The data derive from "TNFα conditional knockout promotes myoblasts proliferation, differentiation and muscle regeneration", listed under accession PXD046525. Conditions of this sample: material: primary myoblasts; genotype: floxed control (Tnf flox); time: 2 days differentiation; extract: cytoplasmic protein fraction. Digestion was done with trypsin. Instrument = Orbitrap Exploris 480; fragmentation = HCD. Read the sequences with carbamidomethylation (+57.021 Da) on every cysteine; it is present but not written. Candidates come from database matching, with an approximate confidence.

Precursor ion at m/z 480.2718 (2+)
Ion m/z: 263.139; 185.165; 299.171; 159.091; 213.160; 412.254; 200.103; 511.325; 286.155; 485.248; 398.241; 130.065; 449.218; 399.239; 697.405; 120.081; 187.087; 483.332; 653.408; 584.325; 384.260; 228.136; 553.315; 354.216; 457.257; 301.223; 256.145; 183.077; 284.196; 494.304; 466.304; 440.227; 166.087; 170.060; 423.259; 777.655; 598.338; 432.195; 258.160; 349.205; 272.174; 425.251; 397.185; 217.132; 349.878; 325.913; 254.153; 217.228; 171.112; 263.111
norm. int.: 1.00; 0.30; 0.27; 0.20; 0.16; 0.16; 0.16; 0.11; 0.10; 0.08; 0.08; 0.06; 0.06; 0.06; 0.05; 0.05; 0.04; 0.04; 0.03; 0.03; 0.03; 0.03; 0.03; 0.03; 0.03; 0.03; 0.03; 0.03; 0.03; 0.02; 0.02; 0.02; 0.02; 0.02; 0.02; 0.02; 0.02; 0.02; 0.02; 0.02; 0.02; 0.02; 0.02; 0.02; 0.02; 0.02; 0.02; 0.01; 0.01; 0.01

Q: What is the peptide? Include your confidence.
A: IVAQVWPF
Conf.: 99%

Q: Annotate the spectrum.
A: 120.081: imm F, 159.091: imm W, 166.087: y1, 171.112: VA internal, 185.165: a2, 200.103: AQ internal, 213.160: b2, 228.136: QV internal, 258.160: VW-CO internal, 263.139: y2, 284.196: b3, 286.155: VW internal, 299.171: VAQ internal, 384.260: a4, 398.241: VAQV internal, 412.254: b4, 449.218: y3, 483.332: a5, 485.248: AQVW internal, 511.325: b5, 697.405: b6

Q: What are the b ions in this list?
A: b2, b3, b4, b5 and b6.

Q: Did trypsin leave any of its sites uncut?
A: Missed cleavages: none.

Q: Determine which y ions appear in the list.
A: y1, y2 and y3.